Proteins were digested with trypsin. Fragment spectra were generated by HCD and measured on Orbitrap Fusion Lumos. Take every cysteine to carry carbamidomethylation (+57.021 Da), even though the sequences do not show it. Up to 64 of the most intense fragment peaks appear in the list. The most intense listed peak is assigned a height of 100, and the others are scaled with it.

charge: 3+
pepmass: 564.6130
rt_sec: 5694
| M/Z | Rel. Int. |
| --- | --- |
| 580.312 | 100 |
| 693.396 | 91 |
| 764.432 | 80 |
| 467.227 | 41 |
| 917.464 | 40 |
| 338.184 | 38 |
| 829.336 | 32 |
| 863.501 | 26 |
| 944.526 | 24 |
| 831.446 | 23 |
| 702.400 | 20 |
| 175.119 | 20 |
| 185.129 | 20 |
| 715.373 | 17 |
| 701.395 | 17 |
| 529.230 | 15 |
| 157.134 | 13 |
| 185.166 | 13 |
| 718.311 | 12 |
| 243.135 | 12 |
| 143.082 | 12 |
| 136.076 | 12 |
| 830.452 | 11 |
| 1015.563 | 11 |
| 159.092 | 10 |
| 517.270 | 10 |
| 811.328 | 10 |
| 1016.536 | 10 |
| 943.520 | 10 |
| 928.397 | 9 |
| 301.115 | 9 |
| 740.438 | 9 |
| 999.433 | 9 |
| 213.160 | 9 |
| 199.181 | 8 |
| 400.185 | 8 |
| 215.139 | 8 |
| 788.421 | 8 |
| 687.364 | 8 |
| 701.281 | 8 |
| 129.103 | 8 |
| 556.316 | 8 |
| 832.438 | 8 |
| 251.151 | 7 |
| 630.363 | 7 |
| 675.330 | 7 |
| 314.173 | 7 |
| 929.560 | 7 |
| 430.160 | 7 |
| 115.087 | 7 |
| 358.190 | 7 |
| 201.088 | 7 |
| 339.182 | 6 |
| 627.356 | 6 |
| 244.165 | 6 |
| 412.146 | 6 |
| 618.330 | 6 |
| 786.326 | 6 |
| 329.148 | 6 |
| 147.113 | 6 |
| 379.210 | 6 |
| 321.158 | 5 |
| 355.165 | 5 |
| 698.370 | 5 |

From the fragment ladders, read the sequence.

The neutral mass calculated from the precursor m/z 564.6130 and charge 3+ is 1690.817 Da.

The y series is read from the C-terminus and starts from water plus a proton (19.018):
y1 175.119: +156.101 = R
y2 338.184: +163.065 = Y
y3 467.227: +129.043 = E
y4 580.312: +113.085 = L/I
y5 693.396: +113.084 = L/I
y6 764.432: +71.036 = A
y7 863.501: +99.069 = V
Mass difference, last y ion to MH+: 828.32 = a gap of unknown composition

b ions, from the N-terminus, starting at a proton (1.007):
b2 143.082: +142.075 = a gap consistent with A + A
b 329.148: +186.066 = a gap that fits W, or A + D, or E + G (order open)
b 400.185: +71.037 = A
b 529.230: +129.045 = E
b 701.281: +172.051 = a gap that fits D + G (order open)
b 829.336: +128.055 = Q
b 928.397: +99.061 = V
b 999.433: +71.036 = A

That gives {142.075}{186.066}AE{172.051}QVALLEYR; these steps do not settle the rest. Read L as L or I.

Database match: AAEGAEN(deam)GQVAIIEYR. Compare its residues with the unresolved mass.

AA weighs 142.074, for the gap of 142.075.
EG weighs 186.064, for the gap of 186.066.
N(deam)G weighs 172.048, for the gap of 172.051.
Total: 1690.816 Da calculated, 1690.817 Da from the precursor.

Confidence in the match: high
Labelled peaks:
* 175.119 = y1
* 338.184 = y2
* 467.227 = y3
* 580.312 = y4
* 693.396 = y5
* 764.432 = y6
* 863.501 = y7
* 143.082 = b2
* 329.148 = b4
* 400.185 = b5
* 529.230 = b6
* 701.281 = b8
* 829.336 = b9
* 928.397 = b10
* 999.433 = b11
* 321.158 = y2-17
* 811.328 = b9-18
* 115.087 = a2
* 157.134 = int(AI-28)
* 185.129 = int(AI)
* 201.088 = int(AE)
* 215.139 = int(IE-28)
* 243.135 = int(IE)
* 301.115 = int(N(deam)GQ)
* 430.160 = int(EN(deam)GQ)
* 136.076 = imm. Y